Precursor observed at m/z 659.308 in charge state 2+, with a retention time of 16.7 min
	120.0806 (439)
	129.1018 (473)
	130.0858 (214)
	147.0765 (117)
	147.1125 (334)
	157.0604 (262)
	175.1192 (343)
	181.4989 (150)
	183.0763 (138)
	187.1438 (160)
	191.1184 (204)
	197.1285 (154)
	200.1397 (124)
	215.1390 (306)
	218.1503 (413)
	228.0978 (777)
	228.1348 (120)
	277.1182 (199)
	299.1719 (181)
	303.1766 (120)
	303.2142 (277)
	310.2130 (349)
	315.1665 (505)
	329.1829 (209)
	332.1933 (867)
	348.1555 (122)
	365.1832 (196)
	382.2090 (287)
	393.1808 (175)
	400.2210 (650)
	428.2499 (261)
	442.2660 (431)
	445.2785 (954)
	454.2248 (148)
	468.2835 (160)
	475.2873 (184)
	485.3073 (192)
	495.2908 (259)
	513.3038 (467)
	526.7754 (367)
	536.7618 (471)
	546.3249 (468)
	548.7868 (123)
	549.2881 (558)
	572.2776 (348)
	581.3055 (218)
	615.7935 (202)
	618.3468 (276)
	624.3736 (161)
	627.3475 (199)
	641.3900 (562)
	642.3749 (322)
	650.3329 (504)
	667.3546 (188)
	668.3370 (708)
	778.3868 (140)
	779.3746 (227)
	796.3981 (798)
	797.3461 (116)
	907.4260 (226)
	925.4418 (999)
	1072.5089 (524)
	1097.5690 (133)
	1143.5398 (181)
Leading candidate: SSAFEQSYN[Deamidated]RK (0.95)
Theoretical neutral mass: 1316.5997 Da | Backbone bonds with an ion: 9 of 10 | Order not shown by the fragments: Y8-N9
Fragment matches:
| m/z | ion |
|---|---|
| 120.0806 | imm. F |
| 129.1018 | y1-H2O |
| 130.0858 | y1-NH3 |
| 147.0765 | a2 |
| 147.1125 | y1 |
| 157.0604 | b2-H2O |
| 228.0978 | b3-H2O |
| 303.2142 | y2 |
| 348.1555 | int(AFE) |
| 365.1832 | a4 |
| 393.1808 | b4 |
| 454.2248 | y7-H2O++ |
| 536.7618 | y8++ |
| 572.2776 | y9++ |
| 581.3055 | y4 |
| 615.7935 | y10++ |
| 650.3329 | y5-H2O |
| 668.3370 | y5 |
| 778.3868 | y6-H2O |
| 779.3746 | y6-NH3 |
| 796.3981 | y6 |
| 907.4260 | y7-H2O |
| 925.4418 | y7 |
| 1072.5089 | y8 |
| 1143.5398 | y9 |

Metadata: Sample origin: Lathyrus oleraceus. Sample details: material: chloroplast membrane fraction; extract: sucrose gradient membrane fraction, in-gel tryptic digest. Proteolysis: trypsin. Instrument = Orbitrap Eclipse.